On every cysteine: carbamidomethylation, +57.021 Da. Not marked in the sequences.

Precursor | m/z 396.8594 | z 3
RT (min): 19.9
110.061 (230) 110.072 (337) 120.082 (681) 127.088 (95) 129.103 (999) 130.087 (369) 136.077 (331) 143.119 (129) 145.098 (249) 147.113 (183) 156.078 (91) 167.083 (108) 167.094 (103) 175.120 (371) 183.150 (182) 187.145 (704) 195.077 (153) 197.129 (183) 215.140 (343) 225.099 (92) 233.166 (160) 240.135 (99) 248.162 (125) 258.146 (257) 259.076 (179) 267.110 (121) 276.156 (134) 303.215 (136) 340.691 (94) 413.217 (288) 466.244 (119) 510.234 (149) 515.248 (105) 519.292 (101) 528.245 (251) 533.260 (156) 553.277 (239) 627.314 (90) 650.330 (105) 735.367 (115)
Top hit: ATLEM(+15.99)VN(+0.98)HEK (99%)
Modified residues: oxidation on M5 and deamidation on N7
Precursor error: +6.0 ppm
Intensity explained: 37%
Bonds covered: 5 of 9
Protein: Neurofilament medium polypeptide (NEFM, P07197)
Protein positions: 159-168
Protein's organism: Homo sapiens
Stretches of unproven order: A1-M5
Peak labels:
110.061 (230)[unassigned] 110.072 (337)[imm H] 120.082 (681)[unassigned] 127.088 (95)[unassigned] 129.103 (999)[y1-18] 130.087 (369)[y1-17] 136.077 (331)[unassigned] 143.119 (129)[unassigned] 145.098 (249)[a2] 147.113 (183)[y1] 156.078 (91)[unassigned] 167.083 (108)[unassigned] 167.094 (103)[unassigned] 175.120 (371)[unassigned] 183.150 (182)[unassigned] 187.145 (704)[unassigned] 195.077 (153)[unassigned] 197.129 (183)[unassigned] 215.140 (343)[unassigned] 225.099 (92)[unassigned] 233.166 (160)[unassigned] 240.135 (99)[unassigned] 248.162 (125)[unassigned] 258.146 (257)[y2-18] 259.076 (179)[unassigned] 267.110 (121)[unassigned] 276.156 (134)[y2] 303.215 (136)[unassigned] 340.691 (94)[unassigned] 413.217 (288)[y3] 466.244 (119)[unassigned] 510.234 (149)[y4-18] 515.248 (105)[unassigned] 519.292 (101)[unassigned] 528.245 (251)[y4] 533.260 (156)[unassigned] 553.277 (239)[unassigned] 627.314 (90)[y5] 650.330 (105)[unassigned] 735.367 (115)[unassigned]

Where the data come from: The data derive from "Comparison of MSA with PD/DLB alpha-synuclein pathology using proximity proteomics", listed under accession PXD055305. The sample was sourced from Homo sapiens. Recorded for this sample: material: post-mortem brain sections (striatum and midbrain, pooled); extract: streptavidin bead capture of BAR-biotinylated proteins. Digested with trypsin. The mass spectrometer used was Orbitrap Fusion, with HCD as the fragmentation method.